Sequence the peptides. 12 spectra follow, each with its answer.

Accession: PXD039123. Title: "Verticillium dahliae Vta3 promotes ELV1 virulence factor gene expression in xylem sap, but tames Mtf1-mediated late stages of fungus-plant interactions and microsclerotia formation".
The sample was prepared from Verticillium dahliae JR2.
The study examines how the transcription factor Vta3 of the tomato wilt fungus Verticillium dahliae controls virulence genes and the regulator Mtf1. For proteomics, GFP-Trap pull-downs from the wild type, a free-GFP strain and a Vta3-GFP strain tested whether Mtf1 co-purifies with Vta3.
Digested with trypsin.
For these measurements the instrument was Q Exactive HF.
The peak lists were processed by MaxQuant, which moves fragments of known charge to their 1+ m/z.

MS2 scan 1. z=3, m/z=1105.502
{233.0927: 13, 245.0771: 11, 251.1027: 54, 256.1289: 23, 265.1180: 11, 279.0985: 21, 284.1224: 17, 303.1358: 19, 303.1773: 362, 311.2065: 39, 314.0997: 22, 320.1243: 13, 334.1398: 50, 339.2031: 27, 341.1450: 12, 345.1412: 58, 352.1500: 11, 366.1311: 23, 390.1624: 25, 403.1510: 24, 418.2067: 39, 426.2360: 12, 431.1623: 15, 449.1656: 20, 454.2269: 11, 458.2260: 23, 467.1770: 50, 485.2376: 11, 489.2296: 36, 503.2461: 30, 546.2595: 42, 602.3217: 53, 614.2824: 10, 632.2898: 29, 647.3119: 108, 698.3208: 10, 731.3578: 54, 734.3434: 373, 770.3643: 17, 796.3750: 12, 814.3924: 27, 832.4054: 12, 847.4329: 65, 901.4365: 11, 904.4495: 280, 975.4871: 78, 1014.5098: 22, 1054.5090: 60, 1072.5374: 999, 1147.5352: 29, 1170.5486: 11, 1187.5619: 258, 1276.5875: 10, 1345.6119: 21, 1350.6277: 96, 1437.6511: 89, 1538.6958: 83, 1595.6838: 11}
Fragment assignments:
- 303.1773: y2
- 418.2067: y3
- 546.2595: y4
- 647.3119: y5
- 734.3434: y6
- 847.4329: y7
- 904.4495: y8
- 975.4871: y9
- 1072.5374: y10
- 1187.5619: y11
- 1350.6277: y12
- 1437.6511: y13
- 1538.6958: y14
- 489.2296: b5
- 602.3217: b6
- 731.3578: b7
- 832.4054: b8
- 1147.5352: b11
- 1276.5875: b12
- 265.1180: y4-NH3++
- 1170.5486: y11-NH3
- 256.1289: b3-H2O
- 814.3924: b8-H2O
- 901.4365: b9-H2O
- 1014.5098: b10-H2O
- 1345.6119: b13-H2O
- 233.0927: internal SY-H2O
- 245.0771: internal DE
- 251.1027: internal SY
- 279.0985: internal YD
- 284.1224: internal DPA
- 334.1398: internal SYT-H2O
- 339.2031: internal PAGL
- 341.1450: internal DPAG
- 345.1412: internal TQD
- 352.1500: internal SYT
- 366.1311: internal SYD
- 390.1624: internal SSSQ
- 426.2360: internal PAGLS
- 458.2260: internal SQLE
- 467.1770: internal ESYS
Call: VSSSQLETSLDESYSYTSYDPAGLSTQDQR
Match confidence: 0.99

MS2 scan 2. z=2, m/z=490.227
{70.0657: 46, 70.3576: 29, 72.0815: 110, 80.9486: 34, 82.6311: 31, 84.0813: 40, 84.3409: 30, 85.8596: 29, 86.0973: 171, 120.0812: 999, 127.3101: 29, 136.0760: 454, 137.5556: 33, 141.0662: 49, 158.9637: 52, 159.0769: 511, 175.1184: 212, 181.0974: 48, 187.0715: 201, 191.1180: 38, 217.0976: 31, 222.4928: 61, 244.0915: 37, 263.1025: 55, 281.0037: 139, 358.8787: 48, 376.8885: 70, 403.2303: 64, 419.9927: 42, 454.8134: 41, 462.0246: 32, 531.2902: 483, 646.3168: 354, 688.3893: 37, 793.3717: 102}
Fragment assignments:
- 175.1184: y1
- 403.2303: y3
- 531.2902: y5
- 646.3168: y6
- 187.0715: b2
- 159.0769: a2
- 244.0915: internal DGA
- 263.1025: internal FD
- 72.0815: imm(V)
- 120.0812: imm(F)
Call: DAFDGAVER
Match confidence: 0.99

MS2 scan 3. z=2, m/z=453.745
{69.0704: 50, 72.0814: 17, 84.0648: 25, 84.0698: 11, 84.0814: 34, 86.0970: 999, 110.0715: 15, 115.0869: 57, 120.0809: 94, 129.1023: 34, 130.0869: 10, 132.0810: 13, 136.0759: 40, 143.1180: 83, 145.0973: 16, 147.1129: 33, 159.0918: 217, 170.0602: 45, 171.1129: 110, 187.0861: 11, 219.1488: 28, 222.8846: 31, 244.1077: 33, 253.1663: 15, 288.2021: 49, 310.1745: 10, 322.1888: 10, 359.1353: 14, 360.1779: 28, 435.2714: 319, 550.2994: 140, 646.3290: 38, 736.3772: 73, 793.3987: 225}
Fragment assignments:
- 322.1888: y2
- 435.2714: y3
- 550.2994: y4
- 736.3772: y5
- 793.3987: y6
- 171.1129: b2
- 360.1779: y5-NH3++
- 143.1180: a2
- 244.1077: internal GW
- 359.1353: internal GWD
- 86.0970: imm(L/I)
- 120.0809: imm(F)
- 159.0918: imm(W)
Call: IGWDLRF
Match confidence: 0.99

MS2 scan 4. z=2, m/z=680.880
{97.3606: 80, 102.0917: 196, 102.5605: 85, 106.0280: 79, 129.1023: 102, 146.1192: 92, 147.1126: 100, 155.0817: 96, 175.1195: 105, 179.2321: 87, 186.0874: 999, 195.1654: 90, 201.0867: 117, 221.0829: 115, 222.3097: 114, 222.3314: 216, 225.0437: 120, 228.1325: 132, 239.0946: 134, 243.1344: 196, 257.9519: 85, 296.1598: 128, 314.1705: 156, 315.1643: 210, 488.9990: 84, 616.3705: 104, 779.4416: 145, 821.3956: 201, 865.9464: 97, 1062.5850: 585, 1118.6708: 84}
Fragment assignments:
- 175.1195: y1
- 616.3705: y6
- 779.4416: y7
- 1062.5850: y10
- 186.0874: b2
Call: ANLPSVYIVSAAR
Match confidence: 0.90

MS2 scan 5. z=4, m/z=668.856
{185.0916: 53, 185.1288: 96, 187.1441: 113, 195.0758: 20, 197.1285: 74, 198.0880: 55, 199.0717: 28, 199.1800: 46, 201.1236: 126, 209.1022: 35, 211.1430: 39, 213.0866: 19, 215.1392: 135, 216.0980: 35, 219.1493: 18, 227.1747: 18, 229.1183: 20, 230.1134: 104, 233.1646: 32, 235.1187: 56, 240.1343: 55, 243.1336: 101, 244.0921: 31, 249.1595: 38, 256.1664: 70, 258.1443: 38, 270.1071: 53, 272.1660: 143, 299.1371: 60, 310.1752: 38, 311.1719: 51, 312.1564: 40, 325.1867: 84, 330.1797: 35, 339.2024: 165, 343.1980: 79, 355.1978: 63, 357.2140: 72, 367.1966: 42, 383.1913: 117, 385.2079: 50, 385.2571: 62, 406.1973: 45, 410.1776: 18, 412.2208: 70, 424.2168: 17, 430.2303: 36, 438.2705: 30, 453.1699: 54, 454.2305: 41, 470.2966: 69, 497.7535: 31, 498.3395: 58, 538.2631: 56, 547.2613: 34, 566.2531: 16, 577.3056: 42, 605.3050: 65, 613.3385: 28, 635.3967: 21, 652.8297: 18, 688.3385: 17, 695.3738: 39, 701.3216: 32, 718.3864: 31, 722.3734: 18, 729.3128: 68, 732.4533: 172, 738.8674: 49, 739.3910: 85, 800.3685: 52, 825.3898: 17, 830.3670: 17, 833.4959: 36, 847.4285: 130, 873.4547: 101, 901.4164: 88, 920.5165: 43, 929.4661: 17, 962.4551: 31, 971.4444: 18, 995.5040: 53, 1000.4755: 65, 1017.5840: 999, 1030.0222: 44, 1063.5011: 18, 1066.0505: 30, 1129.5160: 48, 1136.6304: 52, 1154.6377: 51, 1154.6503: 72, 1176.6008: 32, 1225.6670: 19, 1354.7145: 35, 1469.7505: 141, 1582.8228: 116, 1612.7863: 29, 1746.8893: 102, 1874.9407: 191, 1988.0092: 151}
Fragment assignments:
- 385.2571: y3
- 498.3395: y4
- 635.3967: y5
- 732.4533: y6
- 833.4959: y7
- 920.5165: y8
- 1017.5840: y9
- 1154.6377: y10
- 1225.6670: y11
- 613.3385: y11++
- 1354.7145: y12
- 1469.7505: y13
- 1582.8228: y14
- 873.4547: y15++
- 1874.9407: y16
- 1988.0092: y17
- 1030.0222: y18++
- 215.1392: b2
- 343.1980: b3
- 430.2303: b4
- 1136.6304: y10-H2O
- 929.4661: y16-NH3++
- 197.1285: b2-H2O
- 325.1867: b3-H2O
- 412.2208: b4-H2O
- 962.4551: b18-NH3++
- 187.1441: a2
- 185.0916: internal PS
- 185.1288: internal LA
- 198.0880: internal QS-H2O
- 199.1800: internal LL-CO
- 201.1236: internal SL
- 209.1022: internal AH
- 211.1430: internal LP
- 216.0980: internal QS
- 227.1747: internal LL
- 229.1183: internal LD
- 230.1134: internal TQ
- 235.1187: internal HP
- 243.1336: internal LE
- 256.1664: internal LAA
- 383.1913: internal PSTP
- 385.2079: internal AALE
- 406.1973: internal LEY
- 453.1699: internal DEAH
Call: ITQSLAALEYLDEAHPSTPHLLPR
Match confidence: 0.99

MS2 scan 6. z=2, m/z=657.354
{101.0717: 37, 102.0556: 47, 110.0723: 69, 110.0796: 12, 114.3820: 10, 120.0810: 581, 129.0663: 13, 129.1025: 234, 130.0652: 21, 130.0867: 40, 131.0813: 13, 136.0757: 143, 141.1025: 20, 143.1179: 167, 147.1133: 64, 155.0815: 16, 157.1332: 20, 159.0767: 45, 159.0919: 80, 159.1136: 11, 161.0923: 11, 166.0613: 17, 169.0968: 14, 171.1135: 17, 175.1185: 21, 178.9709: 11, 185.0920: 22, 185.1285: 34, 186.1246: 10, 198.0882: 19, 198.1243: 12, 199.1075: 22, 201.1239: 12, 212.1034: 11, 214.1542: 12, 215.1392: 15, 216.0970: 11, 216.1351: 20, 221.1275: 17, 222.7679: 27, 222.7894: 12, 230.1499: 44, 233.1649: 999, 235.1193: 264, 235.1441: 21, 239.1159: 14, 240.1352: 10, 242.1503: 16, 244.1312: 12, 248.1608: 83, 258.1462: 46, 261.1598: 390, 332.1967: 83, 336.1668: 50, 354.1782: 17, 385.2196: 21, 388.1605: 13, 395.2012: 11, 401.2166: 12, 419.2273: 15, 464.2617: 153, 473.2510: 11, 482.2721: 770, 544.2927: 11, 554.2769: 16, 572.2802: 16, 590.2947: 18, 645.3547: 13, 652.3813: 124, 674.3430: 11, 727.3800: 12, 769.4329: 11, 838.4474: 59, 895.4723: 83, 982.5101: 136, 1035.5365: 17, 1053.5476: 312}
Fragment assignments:
- 147.1133: y1
- 248.1608: y2
- 385.2196: y3
- 482.2721: y4
- 652.3813: y6
- 895.4723: y8
- 982.5101: y9
- 1053.5476: y10
- 261.1598: b2
- 332.1967: b3
- 419.2273: b4
- 129.1025: y1-H2O
- 130.0867: y1-NH3
- 230.1499: y2-H2O
- 464.2617: y4-H2O
- 1035.5365: y10-H2O
- 401.2166: b4-H2O
- 233.1649: a2
- 131.0813: internal AS-CO
- 143.1179: internal GI-CO
- 157.1332: internal IA-CO
- 159.0767: internal AS
- 171.1135: internal GI
- 185.1285: internal IA
- 198.0882: internal ASG-H2O
- 216.0970: internal ASG
- 235.1193: internal PH
- 239.1159: internal HT
- 336.1668: internal PHT
- 388.1605: internal SGWG
- 110.0723: imm(H)
- 120.0810: imm(F)
- 159.0919: imm(W)
Call: FIASGWGIPHTK
Match confidence: 0.99

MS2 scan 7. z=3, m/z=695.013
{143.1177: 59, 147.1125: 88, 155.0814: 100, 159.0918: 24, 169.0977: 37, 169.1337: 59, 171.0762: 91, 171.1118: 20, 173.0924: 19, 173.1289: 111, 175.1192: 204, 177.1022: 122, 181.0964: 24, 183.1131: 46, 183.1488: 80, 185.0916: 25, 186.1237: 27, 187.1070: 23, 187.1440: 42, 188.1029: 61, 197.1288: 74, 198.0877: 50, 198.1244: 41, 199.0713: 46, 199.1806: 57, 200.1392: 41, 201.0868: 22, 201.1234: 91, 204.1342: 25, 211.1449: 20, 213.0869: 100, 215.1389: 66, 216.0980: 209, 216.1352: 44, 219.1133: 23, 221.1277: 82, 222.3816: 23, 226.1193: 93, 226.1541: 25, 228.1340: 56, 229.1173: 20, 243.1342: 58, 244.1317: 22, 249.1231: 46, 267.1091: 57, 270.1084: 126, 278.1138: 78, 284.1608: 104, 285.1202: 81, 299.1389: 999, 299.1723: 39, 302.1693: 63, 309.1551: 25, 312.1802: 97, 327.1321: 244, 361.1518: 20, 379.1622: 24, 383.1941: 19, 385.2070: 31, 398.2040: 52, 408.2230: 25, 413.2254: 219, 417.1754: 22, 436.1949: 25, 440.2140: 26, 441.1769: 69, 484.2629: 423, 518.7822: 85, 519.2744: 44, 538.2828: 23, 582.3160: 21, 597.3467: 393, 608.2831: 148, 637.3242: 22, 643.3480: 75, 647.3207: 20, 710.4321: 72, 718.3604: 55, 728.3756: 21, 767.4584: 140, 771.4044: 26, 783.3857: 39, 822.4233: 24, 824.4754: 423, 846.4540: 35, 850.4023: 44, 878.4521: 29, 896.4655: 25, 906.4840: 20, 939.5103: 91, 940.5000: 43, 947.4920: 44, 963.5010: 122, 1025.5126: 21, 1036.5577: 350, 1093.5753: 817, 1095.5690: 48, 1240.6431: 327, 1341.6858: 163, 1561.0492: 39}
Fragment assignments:
- 175.1192: y1
- 312.1802: y2
- 413.2254: y3
- 484.2629: y4
- 597.3467: y5
- 299.1723: y5++
- 710.4321: y6
- 767.4584: y7
- 824.4754: y8
- 939.5103: y9
- 1036.5577: y10
- 518.7822: y10++
- 1093.5753: y11
- 1240.6431: y12
- 1341.6858: y13
- 771.4044: y15++
- 327.1321: b2
- 441.1769: b3
- 538.2828: y11-H2O++
- 299.1389: a2
- 143.1177: internal GL-CO
- 155.0814: internal GP
- 171.1118: internal GL
- 173.0924: internal AT
- 173.1289: internal SL-CO
- 183.1131: internal SL-H2O
- 185.0916: internal PD-CO
- 187.1440: internal LT-CO
- 188.1029: internal NT-CO
- 197.1288: internal LT-H2O
- 198.0877: internal NT-H2O
- 201.1234: internal SL
- 213.0869: internal PD
- 215.1389: internal LT
- 216.0980: internal NT
- 221.1277: internal TF-CO
- 228.1340: internal GGL
- 249.1231: internal TF
- 270.1084: internal GPD
- 278.1138: internal YN
- 284.1608: internal TSL-H2O
- 302.1693: internal TSL
- 361.1518: internal YNT-H2O
- 379.1622: internal YNT
- 417.1754: internal FGPD
- 440.2140: internal PDGGL
Call: YYNTSLTFGPDGGLLATHR
Match confidence: 0.99

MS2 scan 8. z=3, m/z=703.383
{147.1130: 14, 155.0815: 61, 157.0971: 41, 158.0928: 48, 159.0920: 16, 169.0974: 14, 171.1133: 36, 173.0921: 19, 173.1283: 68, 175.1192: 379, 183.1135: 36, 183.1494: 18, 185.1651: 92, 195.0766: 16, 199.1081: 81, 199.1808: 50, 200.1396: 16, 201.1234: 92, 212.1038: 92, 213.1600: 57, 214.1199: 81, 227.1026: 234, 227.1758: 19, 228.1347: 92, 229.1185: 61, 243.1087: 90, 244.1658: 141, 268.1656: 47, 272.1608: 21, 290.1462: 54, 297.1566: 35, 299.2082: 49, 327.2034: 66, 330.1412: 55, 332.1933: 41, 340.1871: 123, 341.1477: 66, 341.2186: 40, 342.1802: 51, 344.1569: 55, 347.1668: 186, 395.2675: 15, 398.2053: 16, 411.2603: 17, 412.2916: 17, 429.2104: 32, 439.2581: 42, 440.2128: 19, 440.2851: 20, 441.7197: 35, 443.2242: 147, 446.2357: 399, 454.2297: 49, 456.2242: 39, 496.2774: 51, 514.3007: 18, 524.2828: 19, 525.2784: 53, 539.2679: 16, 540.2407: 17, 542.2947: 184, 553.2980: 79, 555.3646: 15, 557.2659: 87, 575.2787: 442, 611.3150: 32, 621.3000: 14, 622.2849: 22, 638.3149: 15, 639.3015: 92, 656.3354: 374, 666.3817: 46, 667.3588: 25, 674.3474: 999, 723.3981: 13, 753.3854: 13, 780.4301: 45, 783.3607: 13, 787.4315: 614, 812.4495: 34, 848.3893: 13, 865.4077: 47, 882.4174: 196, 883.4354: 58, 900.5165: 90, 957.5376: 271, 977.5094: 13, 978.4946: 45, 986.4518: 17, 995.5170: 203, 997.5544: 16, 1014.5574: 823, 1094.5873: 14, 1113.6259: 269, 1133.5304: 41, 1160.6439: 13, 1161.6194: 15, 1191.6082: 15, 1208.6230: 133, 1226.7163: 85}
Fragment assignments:
- 175.1192: y1
- 290.1462: y2
- 347.1668: y3
- 446.2357: y4
- 575.2787: y5
- 674.3474: y6
- 787.4315: y7
- 900.5165: y8
- 957.5376: y9
- 1014.5574: y10
- 1113.6259: y11
- 1226.7163: y12
- 201.1234: b2
- 443.2242: b4
- 542.2947: b5
- 656.3354: b6
- 753.3854: b7
- 995.5170: b9
- 1094.5873: b10
- 1208.6230: b12
- 158.0928: y1-NH3
- 330.1412: y3-NH3
- 429.2104: y4-NH3
- 557.2659: y5-H2O
- 183.1135: b2-H2O
- 297.1566: b3-H2O
- 524.2828: b5-H2O
- 865.4077: b8-NH3
- 977.5094: b9-H2O
- 978.4946: b9-NH3
- 1191.6082: b12-NH3
- 173.1283: a2
- 514.3007: a5
- 157.0971: internal VG
- 171.1133: internal GL
- 185.1651: internal IV-CO
- 199.1081: internal PE-CO
- 199.1808: internal LI-CO
- 200.1396: internal QV-CO
- 212.1038: internal NP
- 213.1600: internal IV
- 214.1199: internal VN
- 227.1026: internal PE
- 227.1758: internal LI
- 228.1347: internal QV
- 229.1185: internal VE
- 243.1087: internal NQ
- 327.2034: internal IVGG
- 340.1871: internal PEI
- 341.1477: internal NPE
- 341.2186: internal GGLI
- 342.1802: internal NQV
- 344.1569: internal TNQ
- 439.2581: internal PEIV
- 440.2128: internal VNPE
- 454.2297: internal NPEI
- 456.2242: internal NQVN
- 496.2774: internal PEIVG
- 553.2980: internal PEIVGG
Call: VTNQVNPEIVGGLIVEVGDR
Match confidence: 0.99

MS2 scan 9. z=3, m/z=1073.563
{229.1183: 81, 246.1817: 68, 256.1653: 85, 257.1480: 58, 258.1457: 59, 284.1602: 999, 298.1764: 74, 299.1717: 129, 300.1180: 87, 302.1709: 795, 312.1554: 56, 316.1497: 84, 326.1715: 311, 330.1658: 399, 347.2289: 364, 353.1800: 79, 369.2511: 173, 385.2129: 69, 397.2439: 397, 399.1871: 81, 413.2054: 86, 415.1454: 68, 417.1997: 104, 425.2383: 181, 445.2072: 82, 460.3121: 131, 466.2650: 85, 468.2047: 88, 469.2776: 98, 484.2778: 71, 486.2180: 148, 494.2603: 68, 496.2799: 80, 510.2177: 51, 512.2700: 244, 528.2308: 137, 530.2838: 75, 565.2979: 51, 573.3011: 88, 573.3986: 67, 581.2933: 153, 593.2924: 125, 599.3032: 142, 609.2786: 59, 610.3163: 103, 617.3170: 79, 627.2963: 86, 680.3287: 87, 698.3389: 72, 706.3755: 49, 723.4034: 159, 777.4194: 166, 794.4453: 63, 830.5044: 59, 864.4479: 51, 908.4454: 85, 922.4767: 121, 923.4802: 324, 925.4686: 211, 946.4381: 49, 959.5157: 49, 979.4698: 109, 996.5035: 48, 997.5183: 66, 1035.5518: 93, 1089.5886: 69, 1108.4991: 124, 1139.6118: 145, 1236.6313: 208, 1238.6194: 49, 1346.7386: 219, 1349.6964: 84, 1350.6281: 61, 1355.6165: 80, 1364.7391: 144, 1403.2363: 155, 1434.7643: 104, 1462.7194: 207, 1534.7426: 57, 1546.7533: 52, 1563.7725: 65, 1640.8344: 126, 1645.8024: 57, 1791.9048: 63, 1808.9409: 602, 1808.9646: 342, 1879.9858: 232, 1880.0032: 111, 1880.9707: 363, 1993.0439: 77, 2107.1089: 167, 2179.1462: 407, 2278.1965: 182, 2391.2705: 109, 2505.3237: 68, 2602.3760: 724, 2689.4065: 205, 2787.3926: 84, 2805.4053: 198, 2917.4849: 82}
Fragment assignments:
- 246.1817: y2
- 347.2289: y3
- 460.3121: y4
- 573.3986: y5
- 830.5044: y7
- 1236.6313: y10
- 1364.7391: y11
- 1640.8344: y13
- 1808.9409: y15
- 1879.9858: y16
- 1993.0439: y17
- 2107.1089: y18
- 1089.5886: y19++
- 2505.3237: y22
- 2602.3760: y23
- 2689.4065: y24
- 2917.4849: y26
- 302.1709: b3
- 530.2838: b5
- 617.3170: b6
- 610.3163: y10-NH3++
- 1346.7386: y11-H2O
- 1791.9048: y15-NH3
- 2787.3926: y25-NH3
- 284.1602: b3-H2O
- 397.2439: b4-H2O
- 512.2700: b5-H2O
- 599.3032: b6-H2O
- 229.1183: internal ID
- 258.1457: internal EK
- 299.1717: internal ANL
- 300.1180: internal DSP
- 312.1554: internal TID-H2O
- 316.1497: internal IDS
- 326.1715: internal PDI
- 330.1658: internal TID
- 413.2054: internal IDSP
- 415.1454: internal DSPD
- 417.1997: internal TIDS
- 425.2383: internal PDIV
- 445.2072: internal PAFE
- 484.2778: internal EQLI
- 496.2799: internal PDIVA
- 573.3011: internal PAFEK
Call: SLTIDSPDIVANLAPAFEKYNEEQLITVK
Match confidence: 0.99

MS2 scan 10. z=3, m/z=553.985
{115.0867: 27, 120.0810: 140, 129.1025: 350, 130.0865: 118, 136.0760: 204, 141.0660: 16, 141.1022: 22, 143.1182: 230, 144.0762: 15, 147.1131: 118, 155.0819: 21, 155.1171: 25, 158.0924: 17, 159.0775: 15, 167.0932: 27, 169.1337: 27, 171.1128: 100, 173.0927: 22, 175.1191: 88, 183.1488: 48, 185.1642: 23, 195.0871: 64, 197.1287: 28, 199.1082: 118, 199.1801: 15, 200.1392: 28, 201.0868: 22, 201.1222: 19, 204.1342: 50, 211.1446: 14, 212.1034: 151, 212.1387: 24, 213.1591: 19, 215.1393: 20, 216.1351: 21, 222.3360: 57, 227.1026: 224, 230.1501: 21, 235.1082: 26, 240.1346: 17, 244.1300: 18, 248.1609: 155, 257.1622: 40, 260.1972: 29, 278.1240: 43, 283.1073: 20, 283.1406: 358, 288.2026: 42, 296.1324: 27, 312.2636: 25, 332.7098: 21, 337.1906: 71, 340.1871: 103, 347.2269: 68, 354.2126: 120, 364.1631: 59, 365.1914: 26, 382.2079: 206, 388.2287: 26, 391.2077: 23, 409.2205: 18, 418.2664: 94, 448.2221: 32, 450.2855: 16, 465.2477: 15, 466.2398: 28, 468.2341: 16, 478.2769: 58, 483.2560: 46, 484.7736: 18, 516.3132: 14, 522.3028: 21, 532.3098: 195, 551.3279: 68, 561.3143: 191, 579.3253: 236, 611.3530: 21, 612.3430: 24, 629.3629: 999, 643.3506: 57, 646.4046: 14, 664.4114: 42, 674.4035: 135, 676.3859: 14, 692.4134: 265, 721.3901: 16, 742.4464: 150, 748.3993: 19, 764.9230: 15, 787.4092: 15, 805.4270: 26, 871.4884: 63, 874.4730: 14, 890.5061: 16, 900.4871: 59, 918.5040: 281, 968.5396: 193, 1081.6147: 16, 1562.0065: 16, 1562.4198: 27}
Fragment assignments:
- 147.1131: y1
- 248.1609: y2
- 347.2269: y3
- 418.2664: y4
- 532.3098: y5
- 629.3629: y6
- 742.4464: y7
- 871.4884: y8
- 968.5396: y9
- 484.7736: y9++
- 171.1128: b2
- 478.2769: b5
- 579.3253: b6
- 692.4134: b7
- 918.5040: b9
- 129.1025: y1-H2O
- 130.0865: y1-NH3
- 230.1501: y2-H2O
- 201.1222: y4-NH3++
- 611.3530: y6-H2O
- 764.9230: y15-H2O++
- 561.3143: b6-H2O
- 674.4035: b7-H2O
- 900.4871: b9-H2O
- 143.1182: a2
- 450.2855: a5
- 551.3279: a6
- 664.4114: a7
- 890.5061: a9
- 167.0932: internal GH-CO
- 183.1488: internal LP-CO
- 195.0871: internal GH
- 197.1287: internal TL-H2O
- 199.1082: internal PE-CO
- 211.1446: internal LP
- 212.1034: internal PN
- 215.1393: internal TL
- 227.1026: internal PE
- 283.1406: internal PNA
- 340.1871: internal LPE
- 365.1914: internal GLGH
- 382.2079: internal PNAV
- 409.2205: internal LGHT
- 483.2560: internal PNAVT
Call: IGLGHTLPELPNAVTK
Match confidence: 0.99

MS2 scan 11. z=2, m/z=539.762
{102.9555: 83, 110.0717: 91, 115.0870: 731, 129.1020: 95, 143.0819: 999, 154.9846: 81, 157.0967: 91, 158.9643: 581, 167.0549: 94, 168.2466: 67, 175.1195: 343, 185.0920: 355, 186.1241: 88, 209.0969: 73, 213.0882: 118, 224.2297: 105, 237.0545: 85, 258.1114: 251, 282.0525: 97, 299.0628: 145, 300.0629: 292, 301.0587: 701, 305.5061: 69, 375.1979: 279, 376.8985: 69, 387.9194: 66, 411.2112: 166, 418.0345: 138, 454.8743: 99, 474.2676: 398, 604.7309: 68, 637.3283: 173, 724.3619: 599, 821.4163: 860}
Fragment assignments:
- 175.1195: y1
- 375.1979: y3
- 474.2676: y4
- 637.3283: y5
- 724.3619: y6
- 821.4163: y7
- 411.2112: y7++
- 143.0819: b2
- 258.1114: b3
- 115.0870: a2
- 157.0967: internal PS-CO
- 185.0920: internal PS
- 213.0882: internal DP
Call: AADPSYVAER
Match confidence: 0.99

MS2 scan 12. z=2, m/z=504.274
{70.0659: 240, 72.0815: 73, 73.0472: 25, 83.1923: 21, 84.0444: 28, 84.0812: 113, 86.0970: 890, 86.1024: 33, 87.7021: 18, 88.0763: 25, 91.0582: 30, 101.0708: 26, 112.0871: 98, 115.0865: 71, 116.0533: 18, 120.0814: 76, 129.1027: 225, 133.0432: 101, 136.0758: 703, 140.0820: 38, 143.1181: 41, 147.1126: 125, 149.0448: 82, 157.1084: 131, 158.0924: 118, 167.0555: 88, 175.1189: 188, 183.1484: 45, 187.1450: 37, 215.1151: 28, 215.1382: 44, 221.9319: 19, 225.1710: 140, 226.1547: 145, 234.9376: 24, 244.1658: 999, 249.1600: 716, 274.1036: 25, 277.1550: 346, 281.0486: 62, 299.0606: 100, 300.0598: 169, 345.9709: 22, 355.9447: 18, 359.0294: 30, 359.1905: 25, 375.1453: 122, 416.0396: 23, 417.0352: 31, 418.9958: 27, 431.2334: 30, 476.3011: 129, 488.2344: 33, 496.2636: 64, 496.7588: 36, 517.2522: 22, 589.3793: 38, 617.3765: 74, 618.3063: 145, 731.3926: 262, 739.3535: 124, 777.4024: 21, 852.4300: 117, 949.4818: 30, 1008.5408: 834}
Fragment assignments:
- 147.1126: y1
- 244.1658: y2
- 359.1905: y3
- 517.2522: y5
- 618.3063: y6
- 731.3926: y7
- 277.1550: b2
- 129.1027: y1-H2O
- 226.1547: y2-H2O
- 249.1600: a2
- 187.1450: internal LT-CO
- 215.1382: internal LT
- 274.1036: internal SAD
- 70.0659: imm(P)
- 84.0812: imm(K-NH3)
- 86.0970: imm(L/I)
- 136.0758: imm(Y)
Call: IYLTSADPK
Match confidence: 0.99